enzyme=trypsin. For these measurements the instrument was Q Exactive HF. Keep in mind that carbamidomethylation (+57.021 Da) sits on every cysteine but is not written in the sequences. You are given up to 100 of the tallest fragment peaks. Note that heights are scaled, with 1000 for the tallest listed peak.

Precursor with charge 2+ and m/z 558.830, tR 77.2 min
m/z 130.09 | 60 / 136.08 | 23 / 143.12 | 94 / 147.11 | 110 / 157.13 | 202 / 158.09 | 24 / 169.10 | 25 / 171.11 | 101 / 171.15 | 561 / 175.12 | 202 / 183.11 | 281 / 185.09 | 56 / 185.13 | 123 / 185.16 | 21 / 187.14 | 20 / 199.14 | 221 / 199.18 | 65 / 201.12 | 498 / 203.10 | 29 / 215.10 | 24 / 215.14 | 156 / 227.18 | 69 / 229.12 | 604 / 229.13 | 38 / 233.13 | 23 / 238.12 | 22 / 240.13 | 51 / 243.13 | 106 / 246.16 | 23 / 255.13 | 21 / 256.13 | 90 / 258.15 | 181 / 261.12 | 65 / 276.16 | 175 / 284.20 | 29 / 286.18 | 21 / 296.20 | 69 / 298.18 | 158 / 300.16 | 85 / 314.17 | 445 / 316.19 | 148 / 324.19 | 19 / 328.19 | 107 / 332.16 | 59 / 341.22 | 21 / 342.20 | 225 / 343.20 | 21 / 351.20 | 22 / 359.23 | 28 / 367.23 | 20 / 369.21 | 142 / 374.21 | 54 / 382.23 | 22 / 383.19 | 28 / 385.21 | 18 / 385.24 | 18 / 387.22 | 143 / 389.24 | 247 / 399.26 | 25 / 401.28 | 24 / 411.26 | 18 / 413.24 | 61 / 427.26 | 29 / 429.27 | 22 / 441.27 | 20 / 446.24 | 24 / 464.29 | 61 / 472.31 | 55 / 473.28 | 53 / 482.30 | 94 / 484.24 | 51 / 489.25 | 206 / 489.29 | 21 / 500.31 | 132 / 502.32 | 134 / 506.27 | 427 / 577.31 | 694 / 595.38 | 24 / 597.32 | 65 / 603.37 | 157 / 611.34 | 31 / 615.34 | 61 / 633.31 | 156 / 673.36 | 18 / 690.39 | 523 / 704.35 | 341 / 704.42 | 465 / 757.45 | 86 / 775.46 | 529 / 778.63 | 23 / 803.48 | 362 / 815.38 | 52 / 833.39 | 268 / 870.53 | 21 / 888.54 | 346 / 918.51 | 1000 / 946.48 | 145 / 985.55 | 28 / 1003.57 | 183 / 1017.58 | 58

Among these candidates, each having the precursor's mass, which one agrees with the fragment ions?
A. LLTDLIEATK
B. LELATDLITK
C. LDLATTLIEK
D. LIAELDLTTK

C, that is, LDLATTLIEK. b and y ions matched: 3 for A, 5 for B, 13 for C and 6 for D.

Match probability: 0.99
Fragment ions: 130.09 is y1-17 | 147.11 is y1 | 201.12 is a2 | 229.12 is b2 | 258.15 is y2-18 | 276.16 is y2 | 286.18 is internal LAT | 298.18 is internal TTL-18 | 300.16 is internal DLA | 316.19 is internal TTL | 324.19 is b3-18 | 342.20 is b3 | 385.24 is a4 | 387.22 is internal LATT | 389.24 is y3 | 413.24 is b4 | 429.27 is internal TTLI | 502.32 is y4 | 597.32 is b6-18 | 603.37 is y5 | 615.34 is b6 | 704.42 is y6 | 757.45 is y7-18 | 775.46 is y7 | 870.53 is y8-18 | 888.54 is y8 | 985.55 is y9-18 | 1003.57 is y9